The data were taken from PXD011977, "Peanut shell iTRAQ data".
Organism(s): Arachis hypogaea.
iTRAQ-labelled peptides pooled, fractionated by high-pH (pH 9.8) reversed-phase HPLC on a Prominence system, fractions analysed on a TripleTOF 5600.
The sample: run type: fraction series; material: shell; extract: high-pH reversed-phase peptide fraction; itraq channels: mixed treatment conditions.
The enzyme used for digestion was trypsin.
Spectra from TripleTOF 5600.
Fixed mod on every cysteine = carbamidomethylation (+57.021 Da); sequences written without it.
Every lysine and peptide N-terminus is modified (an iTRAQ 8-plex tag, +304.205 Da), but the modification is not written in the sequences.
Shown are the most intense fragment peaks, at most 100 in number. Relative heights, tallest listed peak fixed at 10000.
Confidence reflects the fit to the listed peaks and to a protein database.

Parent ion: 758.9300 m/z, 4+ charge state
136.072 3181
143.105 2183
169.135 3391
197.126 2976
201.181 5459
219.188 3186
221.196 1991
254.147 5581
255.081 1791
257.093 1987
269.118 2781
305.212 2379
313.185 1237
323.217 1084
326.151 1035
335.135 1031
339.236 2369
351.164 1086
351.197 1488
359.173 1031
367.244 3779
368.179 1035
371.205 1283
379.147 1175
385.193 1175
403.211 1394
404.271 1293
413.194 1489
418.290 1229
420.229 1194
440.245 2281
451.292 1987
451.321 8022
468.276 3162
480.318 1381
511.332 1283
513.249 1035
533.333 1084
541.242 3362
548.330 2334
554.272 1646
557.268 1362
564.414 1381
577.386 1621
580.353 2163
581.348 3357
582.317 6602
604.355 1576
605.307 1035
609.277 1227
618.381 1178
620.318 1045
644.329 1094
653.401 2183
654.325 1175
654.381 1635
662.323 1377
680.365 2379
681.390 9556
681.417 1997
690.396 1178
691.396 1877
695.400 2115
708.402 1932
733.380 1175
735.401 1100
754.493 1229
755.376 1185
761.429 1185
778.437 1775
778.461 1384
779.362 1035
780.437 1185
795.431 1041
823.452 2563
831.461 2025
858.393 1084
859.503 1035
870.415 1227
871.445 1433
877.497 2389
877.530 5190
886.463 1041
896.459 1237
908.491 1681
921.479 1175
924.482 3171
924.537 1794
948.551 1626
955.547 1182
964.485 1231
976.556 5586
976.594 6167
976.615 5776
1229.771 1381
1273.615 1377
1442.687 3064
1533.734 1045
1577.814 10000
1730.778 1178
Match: YNVPVVPVGLLPPSMQITDQEK 99%
Elemental formula: C124[13C]14H226N32[15N]2O39S
Theoretical neutral mass: 3031.6878 Da
Bonds covered: 11 of 21
From protein: UDP-glycosyltransferases domain-containing protein (Ahy_A10g050770, A0A445BAG5)
Species: Arachis hypogaea
Marked peaks:
1577.814 y11
681.390 b3
451.321 y1
582.317 b2
976.594 b6
541.242 internal PPSMQ
924.482 y5
468.276 b1
823.452 y4
877.497 b5
305.212 intact tag
653.401 a3
580.353 y2
691.396 y3-NH3
778.437 b4
480.318 internal PVGLL
690.396 y3-H2O
654.325 internal PPSMQI
859.503 b5-H2O